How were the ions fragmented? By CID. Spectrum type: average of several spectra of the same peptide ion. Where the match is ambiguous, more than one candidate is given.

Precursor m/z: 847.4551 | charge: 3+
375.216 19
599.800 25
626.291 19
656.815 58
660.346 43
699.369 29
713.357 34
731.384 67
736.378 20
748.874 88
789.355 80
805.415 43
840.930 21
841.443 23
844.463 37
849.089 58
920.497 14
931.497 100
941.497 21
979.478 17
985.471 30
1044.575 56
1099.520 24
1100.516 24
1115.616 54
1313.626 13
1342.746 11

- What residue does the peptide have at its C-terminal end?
  Residue: lysine (K).

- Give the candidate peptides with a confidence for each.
  HFGGINYPVGGVGGIALSLADGLVEK
Assignment confidence: almost certain

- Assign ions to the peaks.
  375.216 = y3, 599.800 = b12²⁺, 626.291 = b6, 656.815 = b14²⁺, 660.346 = y6, 713.357 = b15²⁺, 731.384 = y7, 748.874 = b16²⁺, 789.355 = b7, 805.415 = b17²⁺, 841.443 = p-H2O³⁺, 844.463 = y8, 931.497 = y9, 985.471 = b9, 1044.575 = y10, 1099.520 = b11, 1100.516 = b11 iso1, 1115.616 = y11, 1342.746 = y14

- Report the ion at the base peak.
  Peak m/z 931.497 -> y9: the last 9 residues (SLADGLVEK), charge 1+.

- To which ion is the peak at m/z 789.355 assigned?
  The peak at m/z 789.355 is the ion b7, which here means the first 7 residues (HFGGINY), charge 1+.